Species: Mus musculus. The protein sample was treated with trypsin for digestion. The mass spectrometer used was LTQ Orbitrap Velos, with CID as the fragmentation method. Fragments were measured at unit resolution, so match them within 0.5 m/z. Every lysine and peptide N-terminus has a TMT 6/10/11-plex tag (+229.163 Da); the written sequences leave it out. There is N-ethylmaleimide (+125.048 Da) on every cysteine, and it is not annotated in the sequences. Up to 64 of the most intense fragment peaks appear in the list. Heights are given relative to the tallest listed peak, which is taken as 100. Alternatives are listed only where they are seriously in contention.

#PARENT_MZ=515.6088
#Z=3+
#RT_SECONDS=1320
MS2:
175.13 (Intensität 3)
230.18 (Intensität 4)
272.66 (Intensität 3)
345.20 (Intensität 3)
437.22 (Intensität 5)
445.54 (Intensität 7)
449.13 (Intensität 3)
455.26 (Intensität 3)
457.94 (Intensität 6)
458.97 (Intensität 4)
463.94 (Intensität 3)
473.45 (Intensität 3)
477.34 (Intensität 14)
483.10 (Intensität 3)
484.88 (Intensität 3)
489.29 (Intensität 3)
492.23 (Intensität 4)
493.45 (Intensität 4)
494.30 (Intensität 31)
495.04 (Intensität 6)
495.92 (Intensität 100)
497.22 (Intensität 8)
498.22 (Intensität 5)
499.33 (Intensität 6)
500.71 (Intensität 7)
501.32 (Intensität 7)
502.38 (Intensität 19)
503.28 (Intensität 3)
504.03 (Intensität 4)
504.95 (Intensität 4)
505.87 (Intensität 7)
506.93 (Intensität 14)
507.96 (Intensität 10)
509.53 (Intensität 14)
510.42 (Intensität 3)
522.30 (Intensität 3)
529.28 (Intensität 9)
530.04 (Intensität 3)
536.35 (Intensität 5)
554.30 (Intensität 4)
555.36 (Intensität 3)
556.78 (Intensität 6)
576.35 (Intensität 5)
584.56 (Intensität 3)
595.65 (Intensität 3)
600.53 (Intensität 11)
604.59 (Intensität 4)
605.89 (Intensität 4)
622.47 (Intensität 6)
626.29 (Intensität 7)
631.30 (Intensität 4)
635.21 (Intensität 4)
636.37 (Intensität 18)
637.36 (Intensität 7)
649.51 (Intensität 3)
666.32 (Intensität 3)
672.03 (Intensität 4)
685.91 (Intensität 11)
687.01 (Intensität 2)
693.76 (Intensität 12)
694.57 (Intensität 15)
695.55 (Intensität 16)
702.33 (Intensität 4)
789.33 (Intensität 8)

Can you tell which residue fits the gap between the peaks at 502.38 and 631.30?
The two peaks differ by 128.92; this matches glutamate (E), residue mass 129.04.

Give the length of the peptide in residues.
11 residues in total.

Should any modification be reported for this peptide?
No reportable modification.

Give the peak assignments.
y1	175.13
y3	502.38
y4	631.30
y5	702.33
y6	789.33
b9++	636.37
b10++	685.91
y3 13C	503.28

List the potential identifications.
1. GREALSAECVR	99%

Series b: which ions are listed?
b9 and b10.